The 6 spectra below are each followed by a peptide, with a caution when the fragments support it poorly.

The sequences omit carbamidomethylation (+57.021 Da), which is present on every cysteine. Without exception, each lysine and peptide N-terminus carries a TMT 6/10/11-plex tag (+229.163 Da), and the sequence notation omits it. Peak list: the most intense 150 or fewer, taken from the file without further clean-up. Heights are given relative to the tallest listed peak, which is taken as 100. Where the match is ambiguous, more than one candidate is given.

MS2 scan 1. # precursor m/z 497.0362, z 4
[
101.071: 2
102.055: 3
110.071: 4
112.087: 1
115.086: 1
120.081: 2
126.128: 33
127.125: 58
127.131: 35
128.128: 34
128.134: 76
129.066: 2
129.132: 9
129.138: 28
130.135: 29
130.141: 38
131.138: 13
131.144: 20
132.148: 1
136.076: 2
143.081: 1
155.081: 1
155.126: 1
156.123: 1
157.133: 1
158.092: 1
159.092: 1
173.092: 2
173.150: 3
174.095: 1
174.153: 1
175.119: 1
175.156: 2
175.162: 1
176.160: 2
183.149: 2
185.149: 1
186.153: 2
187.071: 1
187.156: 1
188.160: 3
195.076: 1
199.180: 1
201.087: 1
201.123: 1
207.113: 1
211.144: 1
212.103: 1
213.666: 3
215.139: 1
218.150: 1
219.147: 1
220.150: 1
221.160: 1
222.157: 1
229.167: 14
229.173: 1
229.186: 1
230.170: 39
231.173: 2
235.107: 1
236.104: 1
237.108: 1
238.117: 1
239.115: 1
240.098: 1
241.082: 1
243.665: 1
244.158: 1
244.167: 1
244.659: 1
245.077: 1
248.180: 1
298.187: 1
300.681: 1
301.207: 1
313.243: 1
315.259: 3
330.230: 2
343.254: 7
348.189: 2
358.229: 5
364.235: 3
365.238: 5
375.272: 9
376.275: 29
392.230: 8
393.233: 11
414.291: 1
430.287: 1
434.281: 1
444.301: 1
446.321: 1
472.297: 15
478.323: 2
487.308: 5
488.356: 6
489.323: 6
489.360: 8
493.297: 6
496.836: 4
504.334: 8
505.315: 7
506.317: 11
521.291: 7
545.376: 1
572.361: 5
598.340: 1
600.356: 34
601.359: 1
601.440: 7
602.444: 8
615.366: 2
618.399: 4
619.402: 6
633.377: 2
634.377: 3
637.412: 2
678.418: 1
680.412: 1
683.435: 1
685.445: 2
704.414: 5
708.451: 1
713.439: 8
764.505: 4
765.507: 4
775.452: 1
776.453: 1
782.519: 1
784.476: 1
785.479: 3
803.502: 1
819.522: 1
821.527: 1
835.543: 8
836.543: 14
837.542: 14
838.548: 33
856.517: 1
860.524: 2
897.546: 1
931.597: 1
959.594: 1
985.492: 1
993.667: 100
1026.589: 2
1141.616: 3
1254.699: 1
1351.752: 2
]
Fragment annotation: reporter 128.134 | reporter 127.125 | intact tag 230.170 | reporter 130.141 | reporter 127.131 | reporter 128.128 | reporter 126.128 | reporter 130.135 | y1 376.275 | reporter 129.138 | reporter 131.144 | reporter 131.138 | reporter 129.132 | b3 521.291 | a3 493.297 | b2 358.229 | imm. H 110.071 | y4-H2O 764.505 | imm. E 102.055 | b4 634.377 | y7 1141.616 | imm. Y 136.076 | a2 330.230 | intact tag+i 231.173 | y9 1351.752 | y6 1026.589 | y8 1254.699 | y4 782.519 | b1 301.207 | y5 897.546 | reporter+i 132.148 | imm. R-NH3 112.087
Candidate sequences:
#1 AGYIPIDEDRLHK (90%)
Theoretical neutral mass: 1984.1148 Da
Bonds covered: 10 of 12

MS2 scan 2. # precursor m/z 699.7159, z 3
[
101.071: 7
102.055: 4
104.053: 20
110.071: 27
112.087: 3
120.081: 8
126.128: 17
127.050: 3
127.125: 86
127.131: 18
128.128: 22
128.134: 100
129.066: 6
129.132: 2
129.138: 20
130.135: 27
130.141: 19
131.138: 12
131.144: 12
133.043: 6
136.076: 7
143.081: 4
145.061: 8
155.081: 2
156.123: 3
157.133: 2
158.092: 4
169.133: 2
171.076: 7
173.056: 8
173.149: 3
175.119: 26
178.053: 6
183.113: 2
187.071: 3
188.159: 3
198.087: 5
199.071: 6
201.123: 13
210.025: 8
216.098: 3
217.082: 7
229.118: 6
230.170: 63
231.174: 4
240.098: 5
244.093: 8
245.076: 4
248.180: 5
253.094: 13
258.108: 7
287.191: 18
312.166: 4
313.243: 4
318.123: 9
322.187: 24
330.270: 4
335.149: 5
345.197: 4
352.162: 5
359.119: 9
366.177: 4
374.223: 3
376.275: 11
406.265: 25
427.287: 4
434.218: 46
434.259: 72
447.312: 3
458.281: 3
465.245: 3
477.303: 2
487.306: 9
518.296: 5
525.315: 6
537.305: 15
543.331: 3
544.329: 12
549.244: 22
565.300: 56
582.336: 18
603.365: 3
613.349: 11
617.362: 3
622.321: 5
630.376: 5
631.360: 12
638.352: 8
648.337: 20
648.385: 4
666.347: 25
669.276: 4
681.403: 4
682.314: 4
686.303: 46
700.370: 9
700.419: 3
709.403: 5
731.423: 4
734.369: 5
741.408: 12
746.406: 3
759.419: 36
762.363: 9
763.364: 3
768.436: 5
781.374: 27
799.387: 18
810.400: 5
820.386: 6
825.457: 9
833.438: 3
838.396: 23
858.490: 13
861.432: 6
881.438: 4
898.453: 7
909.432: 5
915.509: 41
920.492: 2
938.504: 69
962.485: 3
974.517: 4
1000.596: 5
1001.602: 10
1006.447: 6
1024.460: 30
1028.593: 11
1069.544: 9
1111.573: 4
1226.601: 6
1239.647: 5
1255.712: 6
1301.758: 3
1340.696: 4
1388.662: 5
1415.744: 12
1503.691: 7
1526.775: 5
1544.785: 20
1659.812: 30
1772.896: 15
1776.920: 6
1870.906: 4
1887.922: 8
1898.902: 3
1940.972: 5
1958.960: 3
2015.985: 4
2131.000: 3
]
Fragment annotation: reporter 128.134 | reporter 127.125 | y10 938.504 | intact tag 230.170 | b8 915.509 | b6 759.419 | reporter 130.135 | y1 175.119 | reporter 128.128 | imm. M 104.053 | reporter 129.138 | reporter 130.141 | reporter 127.131 | y6 582.336 | reporter 126.128 | b7 858.490 | b5 631.360 | b6-H2O 741.408 | reporter 131.144 | b4 544.329 | reporter 131.138 | b9 1028.593 | b5-H2O 613.349 | b3 487.306 | y9 825.457 | y11 1069.544 | P(+15.99)GS internal 258.108 | imm. Q 101.071 | y5 525.315 | P(+15.99)GS-H2O internal 240.098 | y13 1239.647 | y8 768.436 | a9 1000.596 | y3-NH3 312.166 | y1-NH3 158.092 | y7 681.403 | a6 731.423 | intact tag+i 231.174 | imm. R-NH3 112.087 | b2 374.223 | a5 603.365 | y10-H2O 920.492 | reporter 129.132
Candidate sequences:
#1 SGLGSQVGLMP(+15.99)GSVGPVGPR (75%)
#2 SGLGSQVGLM(+15.99)PGSVGPVGPR (20%)
These differ only in where the modification sits.

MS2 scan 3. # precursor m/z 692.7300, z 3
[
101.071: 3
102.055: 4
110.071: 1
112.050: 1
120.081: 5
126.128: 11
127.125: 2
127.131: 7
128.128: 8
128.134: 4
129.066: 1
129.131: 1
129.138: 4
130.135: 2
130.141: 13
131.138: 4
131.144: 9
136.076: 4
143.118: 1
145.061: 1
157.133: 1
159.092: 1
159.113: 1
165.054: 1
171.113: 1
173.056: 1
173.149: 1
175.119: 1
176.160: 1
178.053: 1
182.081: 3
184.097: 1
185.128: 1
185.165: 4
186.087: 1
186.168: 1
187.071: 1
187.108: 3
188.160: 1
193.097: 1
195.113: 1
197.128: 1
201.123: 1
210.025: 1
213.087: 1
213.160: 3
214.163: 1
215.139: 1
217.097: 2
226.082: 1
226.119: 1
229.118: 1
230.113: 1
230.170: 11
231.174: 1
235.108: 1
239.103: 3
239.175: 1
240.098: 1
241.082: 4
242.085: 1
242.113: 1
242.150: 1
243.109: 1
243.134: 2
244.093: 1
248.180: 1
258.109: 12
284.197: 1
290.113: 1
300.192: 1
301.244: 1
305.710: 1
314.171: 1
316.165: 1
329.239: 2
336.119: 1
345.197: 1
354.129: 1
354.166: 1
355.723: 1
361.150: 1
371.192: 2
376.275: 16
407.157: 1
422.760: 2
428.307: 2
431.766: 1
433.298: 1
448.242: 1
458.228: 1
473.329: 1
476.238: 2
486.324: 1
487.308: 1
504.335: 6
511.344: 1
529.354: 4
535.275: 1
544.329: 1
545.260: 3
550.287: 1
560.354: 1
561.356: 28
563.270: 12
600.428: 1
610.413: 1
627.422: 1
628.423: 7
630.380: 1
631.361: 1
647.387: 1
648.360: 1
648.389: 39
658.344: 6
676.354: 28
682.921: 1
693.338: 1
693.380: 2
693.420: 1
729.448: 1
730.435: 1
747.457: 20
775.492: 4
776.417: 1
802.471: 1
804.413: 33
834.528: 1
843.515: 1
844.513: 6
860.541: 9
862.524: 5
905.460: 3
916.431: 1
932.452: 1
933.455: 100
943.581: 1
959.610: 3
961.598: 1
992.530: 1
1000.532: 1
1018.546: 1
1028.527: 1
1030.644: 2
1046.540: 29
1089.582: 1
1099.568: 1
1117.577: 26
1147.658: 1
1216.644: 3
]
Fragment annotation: b6 933.455 | y4 648.389 | b5 804.413 | b7 1046.540 | b4 676.354 | y3 561.356 | b8 1117.577 | y5 747.457 | y1 376.275 | reporter 130.141 | b3 563.270 | QE internal 258.109 | intact tag 230.170 | reporter 126.128 | reporter 131.144 | y6 860.541 | reporter 128.128 | reporter 127.131 | y2 504.335 | b4-H2O 658.344 | imm. E 102.055 | reporter 129.138 | VL-CO internal 185.165 | reporter 131.138 | reporter 128.134 | imm. Q 101.071 | VL internal 213.160 | b9 1216.644 | a6 905.460 | b3-H2O 545.260 | VS internal 187.108 | y7 959.610 | reporter 127.125 | reporter 130.135 | b2 476.238 | EL internal 243.134 | y8 1030.644 | IQE internal 371.192 | EL-CO internal 215.139 | IQ internal 242.150 | AV internal 171.113 | a4 648.360 | b6-NH3 916.431 | y2-NH3 487.308 | VS-CO internal 159.113 | a5 776.417 | ELA internal 314.171 | LAV internal 284.197 | QE-CO internal 230.113 | y4-H2O 630.380 | y3-NH3 544.329 | AV-CO internal 143.118 | intact tag+i 231.174 | b7-H2O 1028.527 | QE-H2O internal 240.098 | y4-NH3 631.361 | b1 345.197 | y5-H2O 729.448 | LA internal 185.128 | LVS internal 300.192 | y6-NH3 843.515 | SG internal 145.061 | reporter 129.131 | y2-H2O 486.324 | y5-NH3 730.435 | b2-H2O 458.228 | a3 535.275 | a8 1089.582 | VL internal+i 214.163 | b8-H2O 1099.568 | SI internal 201.123 | GQ internal 186.087 | a2 448.242 | a7 1018.546 | LA-CO internal 157.133 | VL-CO internal+i 186.168
Candidate sequences:
#1 DMSIQELAVLVSGQK (99%)
Theoretical neutral mass: 2075.1702 Da
Bonds covered: 14 of 14

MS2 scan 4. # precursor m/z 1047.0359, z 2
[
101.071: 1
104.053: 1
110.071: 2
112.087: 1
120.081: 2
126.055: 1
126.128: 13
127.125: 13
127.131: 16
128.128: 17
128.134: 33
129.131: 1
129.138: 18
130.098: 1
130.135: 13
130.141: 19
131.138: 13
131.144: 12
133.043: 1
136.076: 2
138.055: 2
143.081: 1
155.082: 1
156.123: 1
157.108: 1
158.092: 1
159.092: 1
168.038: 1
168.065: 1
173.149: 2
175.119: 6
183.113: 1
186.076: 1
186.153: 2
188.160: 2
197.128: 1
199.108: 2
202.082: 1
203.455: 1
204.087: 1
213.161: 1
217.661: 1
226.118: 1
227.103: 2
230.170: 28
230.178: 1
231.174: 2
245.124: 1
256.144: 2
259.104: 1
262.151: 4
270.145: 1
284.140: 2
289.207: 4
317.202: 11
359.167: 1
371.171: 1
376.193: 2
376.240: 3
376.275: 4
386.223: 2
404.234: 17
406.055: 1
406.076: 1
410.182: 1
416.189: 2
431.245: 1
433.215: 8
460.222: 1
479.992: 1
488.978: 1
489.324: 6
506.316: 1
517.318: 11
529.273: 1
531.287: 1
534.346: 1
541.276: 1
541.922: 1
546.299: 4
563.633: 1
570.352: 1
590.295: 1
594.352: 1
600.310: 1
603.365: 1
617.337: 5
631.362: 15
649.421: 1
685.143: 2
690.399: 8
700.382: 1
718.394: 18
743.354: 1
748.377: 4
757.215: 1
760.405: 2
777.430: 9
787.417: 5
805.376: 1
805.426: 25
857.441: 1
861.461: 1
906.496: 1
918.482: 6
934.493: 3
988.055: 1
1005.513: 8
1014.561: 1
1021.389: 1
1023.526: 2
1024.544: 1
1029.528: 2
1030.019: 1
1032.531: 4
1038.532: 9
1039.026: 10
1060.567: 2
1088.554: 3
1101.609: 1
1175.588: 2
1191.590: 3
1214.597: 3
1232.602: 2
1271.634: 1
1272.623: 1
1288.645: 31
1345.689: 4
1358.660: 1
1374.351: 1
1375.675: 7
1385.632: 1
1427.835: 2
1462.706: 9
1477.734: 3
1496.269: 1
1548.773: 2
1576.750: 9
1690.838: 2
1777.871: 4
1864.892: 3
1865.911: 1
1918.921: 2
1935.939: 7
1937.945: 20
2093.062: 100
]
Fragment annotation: parent 2093.062 | reporter 128.134 | y12 1288.645 | intact tag 230.170 | b6 805.426 | reporter 130.141 | reporter 129.138 | b5 718.394 | b2 404.234 | reporter 128.128 | reporter 127.131 | b4 631.362 | reporter 127.125 | reporter 131.138 | reporter 126.128 | reporter 130.135 | reporter 131.144 | b3 517.318 | b1 317.202 | y15 1576.750 | a6 777.430 | y14 1462.706 | y10 1005.513 | a5 690.399 | y4 433.215 | y13 1375.675 | y1 175.119 | a3 489.324 | y9 918.482 | y6 617.337 | b6-H2O 787.417 | y7 748.377 | b11 1345.689 | y2 262.151 | a1 289.207 | y5 546.299 | y11 1191.590 | a2 376.240 | b8 1088.554 | b10-H2O 1214.597 | b10 1232.602 | PW-CO internal 256.144 | b2-H2O 386.223 | intact tag+i 231.174 | a8 1060.567 | b9 1175.588 | y3 376.193 | PW internal 284.140 | y4-NH3 416.189 | y1-NH3 158.092 | SPW internal 371.171 | reporter 129.131 | PWSGL internal 541.276 | NS internal 202.082 | a4 603.365 | y2-NH3 245.124 | y3-NH3 359.167 | y8 861.461 | y5-NH3 529.273 | y1-H2O 157.108 | b5-H2O 700.382 | imm. R-NH3 112.087 | GNS internal 259.104 | y6-NH3 600.310 | y13-NH3 1358.660 | imm. W 159.092 | imm. M 104.053
Candidate sequences:
#1 SSLNSSPWSGLMALGNSR (99%)
Theoretical neutral mass: 2092.0574 Da
Bonds covered: 17 of 17

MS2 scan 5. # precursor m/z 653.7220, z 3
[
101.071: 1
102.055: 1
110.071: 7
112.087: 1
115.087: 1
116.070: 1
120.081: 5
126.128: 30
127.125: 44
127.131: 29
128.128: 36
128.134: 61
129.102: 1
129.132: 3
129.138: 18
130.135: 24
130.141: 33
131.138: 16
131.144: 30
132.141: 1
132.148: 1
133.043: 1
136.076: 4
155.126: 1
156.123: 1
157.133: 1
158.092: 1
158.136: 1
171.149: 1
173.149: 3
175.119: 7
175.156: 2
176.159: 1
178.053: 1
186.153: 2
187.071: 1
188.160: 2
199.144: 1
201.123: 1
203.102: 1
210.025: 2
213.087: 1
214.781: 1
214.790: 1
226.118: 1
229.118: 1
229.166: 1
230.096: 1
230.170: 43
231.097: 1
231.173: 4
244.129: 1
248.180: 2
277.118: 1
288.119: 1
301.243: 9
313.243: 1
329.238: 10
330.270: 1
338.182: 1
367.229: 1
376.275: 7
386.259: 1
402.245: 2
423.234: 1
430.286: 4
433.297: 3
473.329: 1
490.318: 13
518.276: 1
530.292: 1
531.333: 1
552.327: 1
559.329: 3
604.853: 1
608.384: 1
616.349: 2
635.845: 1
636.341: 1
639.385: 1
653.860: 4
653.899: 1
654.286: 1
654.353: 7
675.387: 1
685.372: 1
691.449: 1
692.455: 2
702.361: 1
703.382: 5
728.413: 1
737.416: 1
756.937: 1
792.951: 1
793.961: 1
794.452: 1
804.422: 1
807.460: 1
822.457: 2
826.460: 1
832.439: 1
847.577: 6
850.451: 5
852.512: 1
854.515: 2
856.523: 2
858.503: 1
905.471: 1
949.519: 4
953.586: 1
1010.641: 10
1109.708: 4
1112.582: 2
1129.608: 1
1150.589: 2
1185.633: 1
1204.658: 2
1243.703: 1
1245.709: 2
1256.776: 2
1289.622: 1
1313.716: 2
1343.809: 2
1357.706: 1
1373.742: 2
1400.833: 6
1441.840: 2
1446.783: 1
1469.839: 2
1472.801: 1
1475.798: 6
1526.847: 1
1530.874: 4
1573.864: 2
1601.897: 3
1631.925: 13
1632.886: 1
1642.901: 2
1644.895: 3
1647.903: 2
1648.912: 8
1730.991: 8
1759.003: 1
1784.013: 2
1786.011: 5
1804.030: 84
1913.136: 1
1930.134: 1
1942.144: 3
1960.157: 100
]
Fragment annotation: reporter 128.134 | reporter 127.125 | intact tag 230.170 | reporter 128.128 | reporter 130.141 | reporter 126.128 | reporter 131.144 | reporter 127.131 | reporter 130.135 | reporter 129.138 | reporter 131.138 | y3 490.318 | b1 329.238 | y5 1010.641 | a1 301.243 | y1 376.275 | y4 847.577 | y9 1400.833 | b6 850.451 | imm. F 120.081 | b5 703.382 | b7 949.519 | b2 430.286 | imm. Y 136.076 | y6 1109.708 | intact tag+i 231.173 | reporter 129.132 | b3 559.329 | y2 433.297 | b9 1469.839 | b4 616.349 | y7 1256.776 | a6 822.457 | y8 1343.809 | a9 1441.840 | b8 1112.582 | imm. E 102.055 | a3 531.333 | a5 675.387 | b5-H2O 685.372 | reporter+i 132.148 | reporter+i 132.141 | b6-H2O 832.439 | TEG internal 288.119
Candidate sequences:
#1 VTEGSFVYKGGK (99%)
Theoretical neutral mass: 1958.1445 Da
Bonds covered: 11 of 11

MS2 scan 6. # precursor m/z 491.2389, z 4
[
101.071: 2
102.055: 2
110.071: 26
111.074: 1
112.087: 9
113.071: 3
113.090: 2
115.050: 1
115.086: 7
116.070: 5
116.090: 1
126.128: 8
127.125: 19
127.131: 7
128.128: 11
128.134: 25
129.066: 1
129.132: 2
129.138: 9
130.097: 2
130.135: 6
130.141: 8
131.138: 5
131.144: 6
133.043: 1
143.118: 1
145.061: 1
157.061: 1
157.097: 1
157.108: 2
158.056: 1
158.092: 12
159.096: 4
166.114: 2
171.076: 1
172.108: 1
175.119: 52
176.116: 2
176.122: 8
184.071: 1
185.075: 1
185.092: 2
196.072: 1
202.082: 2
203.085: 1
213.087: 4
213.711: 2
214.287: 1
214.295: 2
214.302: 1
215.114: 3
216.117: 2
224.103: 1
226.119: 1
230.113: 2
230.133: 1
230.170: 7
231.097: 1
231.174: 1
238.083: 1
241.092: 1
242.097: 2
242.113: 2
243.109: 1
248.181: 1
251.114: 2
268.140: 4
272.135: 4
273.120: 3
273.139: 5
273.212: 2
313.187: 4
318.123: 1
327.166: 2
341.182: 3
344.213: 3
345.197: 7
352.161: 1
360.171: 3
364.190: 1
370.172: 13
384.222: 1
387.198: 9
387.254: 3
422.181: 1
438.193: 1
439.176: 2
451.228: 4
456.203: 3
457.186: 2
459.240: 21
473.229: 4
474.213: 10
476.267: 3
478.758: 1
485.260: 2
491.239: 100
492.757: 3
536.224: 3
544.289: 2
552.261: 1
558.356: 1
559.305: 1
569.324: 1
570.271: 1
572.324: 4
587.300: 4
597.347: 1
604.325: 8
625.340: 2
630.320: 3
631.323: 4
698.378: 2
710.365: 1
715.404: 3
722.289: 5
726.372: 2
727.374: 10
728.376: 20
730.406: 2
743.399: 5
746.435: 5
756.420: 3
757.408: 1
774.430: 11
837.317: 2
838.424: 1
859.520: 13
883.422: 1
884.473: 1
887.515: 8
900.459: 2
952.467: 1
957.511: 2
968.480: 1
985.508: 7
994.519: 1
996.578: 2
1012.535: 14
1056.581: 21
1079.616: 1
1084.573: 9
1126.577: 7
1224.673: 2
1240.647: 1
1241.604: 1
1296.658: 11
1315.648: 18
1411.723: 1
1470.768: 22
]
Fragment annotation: parent(4+) 491.239 | y1 175.119 | imm. H 110.071 | reporter 128.134 | reporter 127.125 | a6 859.520 | y1-NH3 158.092 | reporter 128.128 | b5 774.430 | imm. R-NH3 112.087 | reporter 129.138 | reporter 130.141 | y1+i 176.122 | reporter 126.128 | b6 887.515 | reporter 127.131 | intact tag 230.170 | reporter 131.144 | reporter 130.135 | a5 746.435 | y6 722.289 | reporter 131.138 | y1-NH3+i 159.096 | b5-H2O 756.420 | y4 536.224 | imm. E 102.055 | y1-H2O 157.108 | imm. R-NH3+i 113.090 | reporter 129.132 | y7 837.317 | y2-NH3 318.123 | y3 422.181 | a3 558.356 | b9 1240.647 | imm. C(cam) 133.043 | imm. H+i 111.074 | intact tag+i 231.174 | b3-NH3 569.324 | b5-NH3 757.408
Candidate sequences:
#1 RAETSLHTDGENSCR (99%)
Theoretical neutral mass: 1960.9224 Da
Bonds covered: 7 of 14

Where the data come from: The sample comes from Homo sapiens. Peptides were produced with trypsin as the protease. Tandem mass spectra were obtained on Q Exactive HF-X. Where isotope peaks gave a fragment's charge, it was converted to its singly charged m/z.